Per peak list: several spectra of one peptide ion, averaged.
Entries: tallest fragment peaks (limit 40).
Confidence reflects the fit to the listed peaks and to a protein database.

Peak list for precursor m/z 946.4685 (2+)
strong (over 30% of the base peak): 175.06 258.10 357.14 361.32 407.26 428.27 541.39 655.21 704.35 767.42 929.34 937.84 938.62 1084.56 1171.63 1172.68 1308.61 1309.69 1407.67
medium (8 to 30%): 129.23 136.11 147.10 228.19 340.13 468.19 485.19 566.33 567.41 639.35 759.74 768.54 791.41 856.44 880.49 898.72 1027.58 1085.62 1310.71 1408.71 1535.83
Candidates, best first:
#1 QEVQVHSGFLGAYDSVR (confidence 0.99)
Mods: none
Formula: C83H126N24O27
Calculated mass: 1890.9224 Da
Fragment matches: 136.11 (immonium Y) | 175.06 (y1) | 258.10 (b2) | 340.13 (b3-NH3) | 357.14 (b3) | 361.32 (y3) | 468.19 (b4-NH3) | 485.19 (b4) | 566.33 (b5-H2O) | 567.41 (b5-NH3) | 639.35 (y5) | 655.21 (y12(2+)) | 704.35 (b6-NH3 or y13(2+)) | 767.42 (y7) | 791.41 (b7-NH3) | 880.49 (y8) | 937.84 (prec-H2O(2+)) | 1027.58 (y9) | 1084.56 (y10) | 1085.62 (y10 13C) | 1171.63 (y11) | 1172.68 (y11 13C) | 1308.61 (y12) | 1309.69 (y12 13C) | 1407.67 (y13) | 1408.71 (y13 13C) | 1535.83 (y14)

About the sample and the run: The specimen is from Zea mays. How were the ions fragmented? By HCD. The fragment scans are low resolution (about ±0.5 m/z).